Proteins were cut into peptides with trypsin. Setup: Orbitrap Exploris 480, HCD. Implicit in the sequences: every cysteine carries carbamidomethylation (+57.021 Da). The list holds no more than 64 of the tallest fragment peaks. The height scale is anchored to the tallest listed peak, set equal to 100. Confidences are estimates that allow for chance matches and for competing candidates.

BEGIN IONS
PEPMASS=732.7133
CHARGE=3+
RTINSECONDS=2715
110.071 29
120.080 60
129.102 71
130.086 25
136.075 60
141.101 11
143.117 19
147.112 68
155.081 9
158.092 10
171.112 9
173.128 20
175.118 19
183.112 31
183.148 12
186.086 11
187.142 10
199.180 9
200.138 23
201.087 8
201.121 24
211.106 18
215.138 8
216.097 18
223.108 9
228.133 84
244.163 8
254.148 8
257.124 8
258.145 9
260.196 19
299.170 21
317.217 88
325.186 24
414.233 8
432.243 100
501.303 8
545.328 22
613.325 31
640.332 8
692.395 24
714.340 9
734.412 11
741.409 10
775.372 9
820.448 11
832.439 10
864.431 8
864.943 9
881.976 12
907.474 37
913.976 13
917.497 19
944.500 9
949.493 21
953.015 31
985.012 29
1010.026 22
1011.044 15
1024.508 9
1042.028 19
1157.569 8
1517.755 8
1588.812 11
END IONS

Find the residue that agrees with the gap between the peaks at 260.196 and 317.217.
Difference 57.021, in line with glycine (G) (residue mass 57.021).

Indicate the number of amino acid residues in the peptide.
20 residues.

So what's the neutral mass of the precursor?
Taking the proton mass 1.00728 off the m/z and then multiplying by 3 gives 2195.118 Da.

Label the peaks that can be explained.
432.243: y4
317.217: y3
228.133: b2
129.102: y1-H2O
147.112: y1
120.080: Imm-F
136.075: Imm-Y
953.015: y18-CH4SO++
985.012: y18++
130.086: y1-NH3
692.395: y6
200.138: a2
545.328: y5
1010.026: y19-CH4SO++
299.170: b3
949.493: y17++
260.196: y2
143.117: internal AV-CO
1042.028: y19++
917.497: y17-CH4SO++
211.106: b2-NH3
216.097: internal SQ
913.976: y16++
881.976: y16-CH4SO++
186.086: internal NA
820.448: y7
832.439: y15-CH4SO++
158.092: internal NA-CO
171.112: internal AV
864.431: y15++
1157.569: y10
257.124: internal NAA
414.233: y4-H2O

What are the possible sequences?
INAAVRPLGM(ox)SYSQFIN(deam)GLK
Assignment confidence: almost certain

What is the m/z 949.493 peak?
The ion at m/z 949.493 is y17++, corresponding to the last 17 residues (AVRPLGMSYSQFINGLK), charge 2+.

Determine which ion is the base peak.
m/z 432.243: y4, the last 4 residues (NGLK), charge 1+.

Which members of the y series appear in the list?
y1, y2, y3, y4, y5, y6, y7, y10, y15, y16, y17, y18 and y19.